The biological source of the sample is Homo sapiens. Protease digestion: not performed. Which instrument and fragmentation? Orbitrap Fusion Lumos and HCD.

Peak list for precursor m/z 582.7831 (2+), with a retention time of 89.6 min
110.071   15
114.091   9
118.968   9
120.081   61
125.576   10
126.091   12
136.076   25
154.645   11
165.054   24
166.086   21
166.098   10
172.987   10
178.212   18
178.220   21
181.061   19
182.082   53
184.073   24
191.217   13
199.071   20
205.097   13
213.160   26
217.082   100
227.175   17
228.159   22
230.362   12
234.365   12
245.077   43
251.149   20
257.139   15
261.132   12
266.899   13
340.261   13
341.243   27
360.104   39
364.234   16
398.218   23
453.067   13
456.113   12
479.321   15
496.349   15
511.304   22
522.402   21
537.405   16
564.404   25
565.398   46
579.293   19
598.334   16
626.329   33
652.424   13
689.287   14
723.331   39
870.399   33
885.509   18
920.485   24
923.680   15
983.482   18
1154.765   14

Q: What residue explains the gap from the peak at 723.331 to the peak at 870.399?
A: The two peaks differ by 147.068; this matches phenylalanine (F), residue mass 147.068.

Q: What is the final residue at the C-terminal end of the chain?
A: Y, that is, tyrosine.

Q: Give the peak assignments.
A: a2+ 217.082, F immonium 120.081, y1+ 182.082, b2+ 245.077, b6+ 723.331, b3+ 360.104, b7+ 870.399, Y immonium 136.076, y7+ 920.485, internal-IHF 398.218, internal-LIHF 511.304, y4+ 579.293, b8+ 983.482, internal-LIH 364.234, H immonium 110.071

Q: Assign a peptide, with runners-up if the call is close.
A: DEDLIHFLY
Match probability: 99%

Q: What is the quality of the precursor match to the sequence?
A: The computed m/z is 582.7822; the error is therefore +1.5 ppm.

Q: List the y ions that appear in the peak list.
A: y1, y4 and y7.

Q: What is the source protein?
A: E3 ubiquitin-protein ligase HECTD3 (HECTD3, Q5T447), residues 219 to 227.